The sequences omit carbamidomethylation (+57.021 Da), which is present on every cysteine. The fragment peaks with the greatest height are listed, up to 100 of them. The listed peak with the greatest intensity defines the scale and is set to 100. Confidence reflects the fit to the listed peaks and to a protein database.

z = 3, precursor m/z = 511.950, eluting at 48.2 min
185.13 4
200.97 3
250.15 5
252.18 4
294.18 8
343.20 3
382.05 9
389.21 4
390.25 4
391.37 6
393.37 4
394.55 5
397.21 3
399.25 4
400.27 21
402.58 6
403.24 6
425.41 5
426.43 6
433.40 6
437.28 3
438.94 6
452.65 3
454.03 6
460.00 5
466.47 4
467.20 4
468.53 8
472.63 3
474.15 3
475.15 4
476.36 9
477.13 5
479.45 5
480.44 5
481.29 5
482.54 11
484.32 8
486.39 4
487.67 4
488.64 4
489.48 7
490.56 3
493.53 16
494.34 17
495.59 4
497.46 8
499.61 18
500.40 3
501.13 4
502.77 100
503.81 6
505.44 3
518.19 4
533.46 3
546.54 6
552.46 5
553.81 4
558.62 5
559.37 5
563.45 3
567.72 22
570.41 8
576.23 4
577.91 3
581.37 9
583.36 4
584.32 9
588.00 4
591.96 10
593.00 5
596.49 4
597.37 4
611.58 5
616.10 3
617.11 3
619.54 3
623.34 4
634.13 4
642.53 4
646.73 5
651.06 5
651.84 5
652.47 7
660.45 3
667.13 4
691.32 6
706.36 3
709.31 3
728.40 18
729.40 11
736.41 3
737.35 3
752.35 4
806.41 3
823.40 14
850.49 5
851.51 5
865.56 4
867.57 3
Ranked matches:
  EK[Label:13C(6)15N(2)]SNEGVIVAVGTGR[Label:13C(6)15N(4)] - high, 99%
Calculated monoisotopic mass: 1532.8277 Da | Bond coverage: 6 of 14 | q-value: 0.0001 | From protein: Co-chaperonin GroES (groES, A6QIM8) | Location: 32-46 | Observed mass: 1532.828 Da | Order not shown by the fragments: E1-V7, A10-V11, T13-G14
Interpreted peaks: y1 = 185.13 | y3 = 343.20 | y4 = 400.27 | b11^2 = 567.72 | y6 = 570.41 | b7 = 752.35 | b8 = 865.56

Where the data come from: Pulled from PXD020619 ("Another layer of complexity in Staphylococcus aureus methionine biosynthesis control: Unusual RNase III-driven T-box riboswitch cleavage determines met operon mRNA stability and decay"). The analysed material came from Staphylococcus aureus subsp. aureus str. Newman. Protein digestion was performed with trypsin. Method used for fragmentation: CID. Expect fragment mass errors of up to 0.5 m/z.